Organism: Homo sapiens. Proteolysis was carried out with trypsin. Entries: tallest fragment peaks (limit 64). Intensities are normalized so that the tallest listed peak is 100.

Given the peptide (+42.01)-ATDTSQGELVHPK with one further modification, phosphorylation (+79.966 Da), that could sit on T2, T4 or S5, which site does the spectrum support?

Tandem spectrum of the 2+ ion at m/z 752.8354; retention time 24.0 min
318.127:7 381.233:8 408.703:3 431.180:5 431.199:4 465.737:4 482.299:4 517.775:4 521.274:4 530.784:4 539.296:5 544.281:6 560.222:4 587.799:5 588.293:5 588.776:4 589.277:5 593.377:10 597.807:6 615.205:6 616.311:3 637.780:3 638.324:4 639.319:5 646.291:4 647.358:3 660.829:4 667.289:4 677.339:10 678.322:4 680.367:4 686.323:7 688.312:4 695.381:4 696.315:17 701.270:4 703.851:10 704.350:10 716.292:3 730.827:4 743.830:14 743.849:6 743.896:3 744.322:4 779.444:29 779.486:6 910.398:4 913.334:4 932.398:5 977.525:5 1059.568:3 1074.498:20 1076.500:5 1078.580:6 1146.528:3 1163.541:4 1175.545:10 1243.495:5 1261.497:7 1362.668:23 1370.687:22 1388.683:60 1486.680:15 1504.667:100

A fit to b4 at 431.180 and y9 at 1074.498 is obtained with S5 and not with T4. b4 at 431.180, y9 at 1074.498 and y10 at 1175.545 will fit S5 but will not fit T2. site: S5 | peptide: (+42.01)-ATDTS(+79.97)QGELVHPK.

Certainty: 0.98
Matched peaks: {"TDT internal": 318.127, "b4": 431.180, "y10-H3PO4^2": 539.296, "y5": 593.377, "y12^2": 696.315, "prec-H3PO4^2": 703.851, "prec-H3PO4^2 13C": 704.350, "prec-H2O^2": 743.830, "prec-NH3^2": 744.322, "y7": 779.444, "y9": 1074.498, "b11-H3PO4": 1163.541, "y10": 1175.545, "b11-H2O": 1243.495, "b11": 1261.497, "prec": 1504.667}